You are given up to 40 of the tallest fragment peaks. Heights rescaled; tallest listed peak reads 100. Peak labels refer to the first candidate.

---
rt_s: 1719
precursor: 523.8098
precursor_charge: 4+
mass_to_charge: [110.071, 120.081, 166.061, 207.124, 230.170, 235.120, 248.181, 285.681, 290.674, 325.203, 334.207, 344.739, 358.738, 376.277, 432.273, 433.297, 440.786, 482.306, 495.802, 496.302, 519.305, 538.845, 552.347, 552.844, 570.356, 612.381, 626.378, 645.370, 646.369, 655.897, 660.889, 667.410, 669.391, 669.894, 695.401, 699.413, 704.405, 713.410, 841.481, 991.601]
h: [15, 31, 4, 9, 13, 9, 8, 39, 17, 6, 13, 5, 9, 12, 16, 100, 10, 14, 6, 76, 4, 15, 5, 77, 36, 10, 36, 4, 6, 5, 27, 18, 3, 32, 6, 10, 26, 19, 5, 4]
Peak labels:
y1 +K[+229.1629]	376.277
y2 +G	433.297
y3 +H	570.356
y3++	285.681
y4 +P	667.410
y4++	334.207
b2++ +[+229.1629]-K[+229.1629]E	358.738
b3++ +F	432.273
b4 +Q	991.601
b4++	496.302
b5++ +L	552.844
b6++ +F	626.378
b7++ +S	669.894
b8++ +S	713.410
y3-H2O	552.347
b7-H2O++	660.889
b8-H2O++	704.405
p-H2O++++	519.305
int(PH-CO)	207.124
int(PH)	235.120
immonium H	110.071
immonium F	120.081
intact tag	230.170
Best hit: [+229.1629]-K[+229.1629]EFQLFSSPHGK[+229.1629] - 0.99
Mods: a TMT 6/10/11-plex tag on the N-terminus, a TMT 6/10/11-plex tag on K1 and a TMT 6/10/11-plex tag on K12
Cleavages seen: 10 of 11
Species: Homo sapiens
Neutral mass: 2091.210 Da
Peptide ends: one end was not made by the enzyme
Order taken from the database: K1-E2

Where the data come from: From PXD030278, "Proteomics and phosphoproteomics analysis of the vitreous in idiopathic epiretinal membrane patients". Sample origin: Homo sapiens. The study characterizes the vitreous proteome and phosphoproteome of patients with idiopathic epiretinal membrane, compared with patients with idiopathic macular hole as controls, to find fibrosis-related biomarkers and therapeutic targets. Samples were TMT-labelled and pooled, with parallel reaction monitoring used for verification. The protease used was trypsin. Precursors were fragmented using HCD; instrument: Orbitrap Exploris 480.